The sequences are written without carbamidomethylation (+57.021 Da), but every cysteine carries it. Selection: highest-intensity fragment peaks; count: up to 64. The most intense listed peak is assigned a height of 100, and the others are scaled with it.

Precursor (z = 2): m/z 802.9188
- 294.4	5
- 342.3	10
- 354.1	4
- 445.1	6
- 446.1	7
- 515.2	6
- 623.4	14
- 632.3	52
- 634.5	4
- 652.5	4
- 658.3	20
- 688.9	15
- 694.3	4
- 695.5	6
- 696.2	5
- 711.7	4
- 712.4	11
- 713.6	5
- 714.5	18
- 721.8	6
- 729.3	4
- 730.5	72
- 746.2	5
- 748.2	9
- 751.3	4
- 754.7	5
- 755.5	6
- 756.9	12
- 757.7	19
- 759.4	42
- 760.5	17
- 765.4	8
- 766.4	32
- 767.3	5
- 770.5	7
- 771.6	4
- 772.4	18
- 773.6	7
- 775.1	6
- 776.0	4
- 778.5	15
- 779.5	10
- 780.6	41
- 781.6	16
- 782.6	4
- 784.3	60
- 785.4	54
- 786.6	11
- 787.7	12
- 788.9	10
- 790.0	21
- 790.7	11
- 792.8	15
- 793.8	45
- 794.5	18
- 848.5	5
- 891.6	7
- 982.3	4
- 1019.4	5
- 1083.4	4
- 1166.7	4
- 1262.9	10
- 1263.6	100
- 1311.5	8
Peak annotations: 294.4 [y2 +LR(+6.02)], 623.4 [y5 +TVE], 891.6 [y7 +MH], 1166.7 [y9 +FQ], 1263.6 [y10 +P], 632.3 [y10++], 688.9 [y11++ +I], 746.2 [y12++ +N], 342.3 [b3 +NNI], 714.5 [b6 +PFQ], 982.3 [b8 +MH], 1083.4 [b9 +T], 1311.5 [b11 +VE], 696.2 [b6-H2O], 793.8 [precursor-H2O++]
Proposed peptides:
* NNIPFQMHTVELR(+6.02) (confidence 99%)
PTMs: a heavy SILAC label on R13; Molecular formula: C64[13C]6H111N21O20S; Cleavages seen: 8 of 12

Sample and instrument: Organism: Mus musculus. Sample conditions: strain: TtT/GF; material: cultured cells; silac mix: vehicle (light) and SB431542 TGFβ receptor I inhibitor (heavy); fraction: fraction 13. Digestion protease: trypsin. Data acquired on LTQ Orbitrap. Fragment masses are of low resolution, good to about 0.5 m/z.